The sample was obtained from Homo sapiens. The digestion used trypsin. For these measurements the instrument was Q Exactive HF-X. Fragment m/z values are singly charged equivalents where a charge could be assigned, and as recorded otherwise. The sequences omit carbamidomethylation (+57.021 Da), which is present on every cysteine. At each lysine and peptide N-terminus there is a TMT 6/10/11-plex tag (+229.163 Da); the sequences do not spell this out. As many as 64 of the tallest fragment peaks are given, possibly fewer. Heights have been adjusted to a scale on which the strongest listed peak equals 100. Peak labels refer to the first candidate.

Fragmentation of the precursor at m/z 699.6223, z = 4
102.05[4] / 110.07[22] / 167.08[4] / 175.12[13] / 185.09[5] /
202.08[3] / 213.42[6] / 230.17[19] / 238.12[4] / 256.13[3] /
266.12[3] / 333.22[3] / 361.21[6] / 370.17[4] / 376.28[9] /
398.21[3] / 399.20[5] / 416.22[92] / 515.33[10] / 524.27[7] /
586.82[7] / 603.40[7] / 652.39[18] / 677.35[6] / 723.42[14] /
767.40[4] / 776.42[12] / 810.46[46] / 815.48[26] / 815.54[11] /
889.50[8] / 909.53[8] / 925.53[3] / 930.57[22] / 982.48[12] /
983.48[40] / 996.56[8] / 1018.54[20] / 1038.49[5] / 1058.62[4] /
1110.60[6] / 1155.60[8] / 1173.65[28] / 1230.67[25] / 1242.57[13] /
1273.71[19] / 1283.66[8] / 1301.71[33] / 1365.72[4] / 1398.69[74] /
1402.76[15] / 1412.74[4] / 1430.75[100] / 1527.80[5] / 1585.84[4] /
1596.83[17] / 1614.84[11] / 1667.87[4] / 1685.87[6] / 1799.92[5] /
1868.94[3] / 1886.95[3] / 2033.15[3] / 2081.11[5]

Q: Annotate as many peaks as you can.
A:
175.12 → y1 +R
515.33 → y4 +NLL
652.39 → y5 +H
723.42 → y6 +A
810.46 → y7 +S
909.53 → y8 +V
996.56 → y9 +S
1110.60 → y10 +N
1365.72 → y13 +PSA
815.54 → b3 +LKD
930.57 → b4 +D
1058.62 → b5 +Q
1173.65 → b6 +D
1230.67 → b7 +G
1301.71 → b8 +A
1430.75 → b9 +E
1527.80 → b10 +P
1614.84 → b11 +S
1685.87 → b12 +A
1799.92 → b13 +N
1886.95 → b14 +S
1412.74 → b9-18
1596.83 → b11-18
1667.87 → b12-18
1868.94 → b14-18
1273.71 → a8
1402.76 → a9
167.08 → internal PS-18
185.09 → internal PS
202.08 → internal NS
238.12 → internal PSA-18
256.13 → internal PSA
370.17 → internal PSAN
102.05 → immonium E
110.07 → immonium H
230.17 → tag ion

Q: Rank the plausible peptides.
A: LKDDQDGAEPSANSVSAHNLLR (prob. 0.99)